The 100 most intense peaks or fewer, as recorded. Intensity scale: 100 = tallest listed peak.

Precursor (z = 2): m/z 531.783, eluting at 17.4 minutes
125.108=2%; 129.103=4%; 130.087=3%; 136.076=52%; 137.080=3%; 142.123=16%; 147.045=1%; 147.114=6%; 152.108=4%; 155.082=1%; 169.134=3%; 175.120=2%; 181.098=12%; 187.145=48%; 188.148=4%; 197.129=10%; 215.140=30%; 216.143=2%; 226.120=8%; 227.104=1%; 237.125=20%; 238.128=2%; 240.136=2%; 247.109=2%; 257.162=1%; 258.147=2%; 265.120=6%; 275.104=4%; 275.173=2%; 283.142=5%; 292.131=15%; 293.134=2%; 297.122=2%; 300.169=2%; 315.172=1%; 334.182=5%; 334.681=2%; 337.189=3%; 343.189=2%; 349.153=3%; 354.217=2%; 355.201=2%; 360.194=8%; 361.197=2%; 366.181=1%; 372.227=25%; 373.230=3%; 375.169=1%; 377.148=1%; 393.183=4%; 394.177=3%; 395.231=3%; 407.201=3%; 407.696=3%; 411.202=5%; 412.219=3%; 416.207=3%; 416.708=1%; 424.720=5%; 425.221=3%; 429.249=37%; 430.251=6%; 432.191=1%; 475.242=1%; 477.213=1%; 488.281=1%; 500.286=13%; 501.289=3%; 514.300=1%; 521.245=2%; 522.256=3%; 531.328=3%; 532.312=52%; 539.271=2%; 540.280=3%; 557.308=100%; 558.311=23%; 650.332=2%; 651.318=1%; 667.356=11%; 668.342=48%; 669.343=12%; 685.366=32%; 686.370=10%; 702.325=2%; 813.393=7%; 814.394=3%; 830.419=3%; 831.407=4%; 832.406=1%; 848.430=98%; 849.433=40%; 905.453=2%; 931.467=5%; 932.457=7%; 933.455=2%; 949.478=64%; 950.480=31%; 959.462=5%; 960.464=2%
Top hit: ITYQGAGPQK, probability 99%
Mods: none
Cleavages seen: 9 of 9
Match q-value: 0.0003
Source protein: Protein ref(2)P (ref(2)P, P14199)
Location: 8-17
Order not shown by the fragments: none
Peak labels:
y1-H2O 129.103
y1-NH3 130.087
imm(Y) 136.076
imm(Y) 13C 137.080
y1 147.114
GP internal 155.082
a2 187.145
a2 13C 188.148
b2-H2O 197.129
b2 215.140
b2 13C 216.143
PQ internal 226.120
TY-CO internal 237.125
TY-CO internal 13C 238.128
TY-H2O internal 247.109
y2-H2O 257.162
y2-NH3 258.147
TY internal 265.120
y2 275.173
GPQ internal 283.142
YQ internal 292.131
YQ internal 13C 293.134
y7²⁺ 343.189
YQG internal 349.153
y3-H2O 354.217
y3-NH3 355.201
b3-H2O 360.194
b3-H2O 13C 361.197
y3 372.227
y3 13C 373.230
TYQ-H2O internal 375.169
TYQ internal 393.183
y4-NH3 412.219
y8-NH3²⁺ 416.207
y8-NH3²⁺ 13C 416.708
y8²⁺ 424.720
y8²⁺ 13C 425.221
y4 429.249
y4 13C 430.251
y9²⁺ 475.242
y5 500.286
y5 13C 501.289
y6-NH3 540.280
y6 557.308
y6 13C 558.311
y7-NH3 668.342
y7-NH3 13C 669.343
y7 685.366
y7 13C 686.370
y8-NH3 831.407
y8-NH3 13C 832.406
y8 848.430
y8 13C 849.433
y9-H2O 931.467
y9-NH3 932.457
y9-NH3 13C 933.455
y9 949.478
y9 13C 950.480

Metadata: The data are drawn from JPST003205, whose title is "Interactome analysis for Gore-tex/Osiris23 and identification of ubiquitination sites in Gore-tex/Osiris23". This one is from Drosophila melanogaster. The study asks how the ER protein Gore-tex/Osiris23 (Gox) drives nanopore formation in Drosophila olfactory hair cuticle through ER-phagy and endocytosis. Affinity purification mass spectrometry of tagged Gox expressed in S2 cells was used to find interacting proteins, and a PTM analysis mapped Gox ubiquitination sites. The peptides result from digestion with trypsin.